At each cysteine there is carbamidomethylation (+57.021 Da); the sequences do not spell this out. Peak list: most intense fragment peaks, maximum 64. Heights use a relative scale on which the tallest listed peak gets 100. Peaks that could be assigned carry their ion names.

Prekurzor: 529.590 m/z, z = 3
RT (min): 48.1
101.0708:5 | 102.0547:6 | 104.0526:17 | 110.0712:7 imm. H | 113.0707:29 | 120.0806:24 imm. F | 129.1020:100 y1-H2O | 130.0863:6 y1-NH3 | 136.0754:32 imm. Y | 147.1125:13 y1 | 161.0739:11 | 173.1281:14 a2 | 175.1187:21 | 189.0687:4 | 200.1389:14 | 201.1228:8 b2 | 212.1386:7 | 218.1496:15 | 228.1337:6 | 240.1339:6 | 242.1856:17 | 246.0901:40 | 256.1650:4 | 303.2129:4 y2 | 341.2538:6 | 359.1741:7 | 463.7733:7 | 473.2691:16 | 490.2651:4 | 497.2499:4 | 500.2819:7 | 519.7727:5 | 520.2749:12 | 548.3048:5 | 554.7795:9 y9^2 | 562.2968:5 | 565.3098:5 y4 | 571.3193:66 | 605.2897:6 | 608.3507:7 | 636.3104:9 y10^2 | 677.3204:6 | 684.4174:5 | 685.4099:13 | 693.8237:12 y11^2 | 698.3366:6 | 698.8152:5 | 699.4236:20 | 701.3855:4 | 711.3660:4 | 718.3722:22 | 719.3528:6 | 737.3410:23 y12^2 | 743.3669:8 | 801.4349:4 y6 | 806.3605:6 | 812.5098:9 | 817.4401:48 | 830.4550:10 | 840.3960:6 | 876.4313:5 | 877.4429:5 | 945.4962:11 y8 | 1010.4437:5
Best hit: LSDYYGSHVFDRK [99%]
Calculated monoisotopic mass: 1585.7525 Da
Matched intensity: 34%
Cleavages seen: 9 of 12
Likely also present: IKVIDDSIR/2 at m/z 529.81, with y1 175.1187, b2 242.1856, b3 341.2538, y5 605.2897, y6 718.3722, y7 817.4401

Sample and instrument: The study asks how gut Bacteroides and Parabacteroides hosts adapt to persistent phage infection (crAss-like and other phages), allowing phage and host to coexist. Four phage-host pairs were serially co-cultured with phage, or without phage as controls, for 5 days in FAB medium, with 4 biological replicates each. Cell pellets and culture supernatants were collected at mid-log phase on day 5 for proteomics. Proteolysis was carried out with trypsin. Mass spectrometer: Orbitrap Exploris 480. Fragmentation method: HCD.